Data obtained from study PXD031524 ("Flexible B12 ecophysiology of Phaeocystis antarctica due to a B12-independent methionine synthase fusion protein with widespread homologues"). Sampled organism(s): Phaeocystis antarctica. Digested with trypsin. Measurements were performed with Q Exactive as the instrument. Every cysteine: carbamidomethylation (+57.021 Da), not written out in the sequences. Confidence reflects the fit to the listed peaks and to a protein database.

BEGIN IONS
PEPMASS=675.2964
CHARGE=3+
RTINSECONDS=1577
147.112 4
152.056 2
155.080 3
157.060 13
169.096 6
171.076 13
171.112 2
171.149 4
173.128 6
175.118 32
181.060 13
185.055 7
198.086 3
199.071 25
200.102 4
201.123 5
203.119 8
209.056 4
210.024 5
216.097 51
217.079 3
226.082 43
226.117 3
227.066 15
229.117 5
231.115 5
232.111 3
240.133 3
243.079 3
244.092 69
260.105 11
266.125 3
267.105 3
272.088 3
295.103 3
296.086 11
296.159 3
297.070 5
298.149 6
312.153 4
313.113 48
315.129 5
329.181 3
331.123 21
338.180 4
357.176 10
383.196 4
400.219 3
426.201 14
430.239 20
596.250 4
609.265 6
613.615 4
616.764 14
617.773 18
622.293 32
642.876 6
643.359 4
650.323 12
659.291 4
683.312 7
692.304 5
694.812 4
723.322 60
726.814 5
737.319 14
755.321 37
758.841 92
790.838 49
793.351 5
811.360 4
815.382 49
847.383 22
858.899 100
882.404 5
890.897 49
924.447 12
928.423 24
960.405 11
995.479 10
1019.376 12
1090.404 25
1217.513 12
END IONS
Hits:
1. NESLAGAM[+15.9949]PERDDSCTVR	99%
Chemical formula: C78H130N26O33S2
Calculated monoisotopic mass: 2022.8735 Da
Precursor error: -3.0 ppm
Intensity explained: 70%
Backbone bonds with an ion: 9 of 17
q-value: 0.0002
Order not shown by the fragments: N1-E2, A7-M8, P9-D12, S14-V17
Peak annotations:
internal SL-CO 173.128
y1 175.118
internal ES-H2O 199.071
internal AGA 200.102
internal SL 201.123
a2 216.097
internal ES 217.079
b2-H2O 226.082
b2-NH3 227.066
b2 244.092
b3-H2O 313.113
internal SLAG 329.181
b3 331.123
b4-H2O 426.201
y10-NH3 2+ 609.265
y10 2+ 617.773
y5 622.293
y12-CH4SO 2+ 694.812
y13-CH4SO 2+ 723.322
y12 2+ 726.814
y6 737.319
y13 2+ 755.321
y14-CH4SO 2+ 758.841
y14 2+ 790.838
y15-CH4SO 2+ 815.382
y15 2+ 847.383
y16-CH4SO 2+ 858.899
y16 2+ 890.897
y10-NH3 1217.513